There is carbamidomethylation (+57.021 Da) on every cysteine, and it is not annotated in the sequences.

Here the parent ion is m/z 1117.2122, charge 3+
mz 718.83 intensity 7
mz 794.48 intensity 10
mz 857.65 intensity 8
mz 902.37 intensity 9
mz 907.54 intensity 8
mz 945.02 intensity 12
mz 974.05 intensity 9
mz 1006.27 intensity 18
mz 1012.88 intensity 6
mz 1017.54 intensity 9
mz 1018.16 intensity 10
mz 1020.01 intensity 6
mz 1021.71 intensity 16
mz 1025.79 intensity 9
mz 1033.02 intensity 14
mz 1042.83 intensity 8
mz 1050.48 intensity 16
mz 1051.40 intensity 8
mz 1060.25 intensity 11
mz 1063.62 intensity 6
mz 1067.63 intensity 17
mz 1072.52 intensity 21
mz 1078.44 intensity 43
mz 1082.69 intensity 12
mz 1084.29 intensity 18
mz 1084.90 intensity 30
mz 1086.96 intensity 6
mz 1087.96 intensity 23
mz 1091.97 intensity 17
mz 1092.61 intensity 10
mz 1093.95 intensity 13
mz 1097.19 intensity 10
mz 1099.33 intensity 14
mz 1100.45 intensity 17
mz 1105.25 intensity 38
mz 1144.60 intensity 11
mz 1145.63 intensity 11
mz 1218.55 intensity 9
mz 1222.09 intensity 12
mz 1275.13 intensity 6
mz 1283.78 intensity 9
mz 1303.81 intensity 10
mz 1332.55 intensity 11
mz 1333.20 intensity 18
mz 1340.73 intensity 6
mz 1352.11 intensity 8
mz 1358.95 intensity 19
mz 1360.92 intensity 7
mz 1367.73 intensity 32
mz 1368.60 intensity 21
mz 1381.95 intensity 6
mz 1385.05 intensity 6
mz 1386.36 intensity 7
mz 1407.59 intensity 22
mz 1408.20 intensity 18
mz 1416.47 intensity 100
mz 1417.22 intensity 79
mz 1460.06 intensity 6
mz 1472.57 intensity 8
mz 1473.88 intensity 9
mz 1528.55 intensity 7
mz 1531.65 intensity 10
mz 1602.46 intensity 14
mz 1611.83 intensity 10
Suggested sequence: LSSTEPAGSTESEMTKSS(ph)PLKITLFLEEEK, 50% / LSSTEPAGSTESEMTKS(ph)SPLKITLFLEEEK, 20% / LSSTEPAGSTESEMT(ph)KSSPLKITLFLEEEK, 5% / LSSTEPAGSTESEMTKSSPLKIT(ph)LFLEEEK, 5%
Protein: Anillin (Anln, Q8K298)
Location: 496-525
Organism: Mus musculus
Neutral mass: 3348.615 Da
Fragment annotation (best match):
ion	m/z
y6	794.48
y14^2	857.65
y7	907.54
y25^3	945.02
y27^3	1021.71
b28^3	1025.79
p-H3PO4^3	1084.90
y19^2	1145.63
b23^2	1222.09
y23-H3PO4^2	1283.78
y23^2	1332.55
b25^2	1352.11
y25-H3PO4^2 or y24^2	1367.73
b14	1407.59
y25^2	1416.47
y12	1460.06
y27^2	1531.65
b29^2	1602.46

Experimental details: organism=Mus musculus. Conditions of this sample: run type: fraction series; material: testis; extract: phosphopeptides, SCX-IMAC enrichment; fraction: 9. Protease: trypsin. The instrument was LTQ Orbitrap, and the fragmentation method was CID. MS2 resolution: low (0.5 m/z tolerance).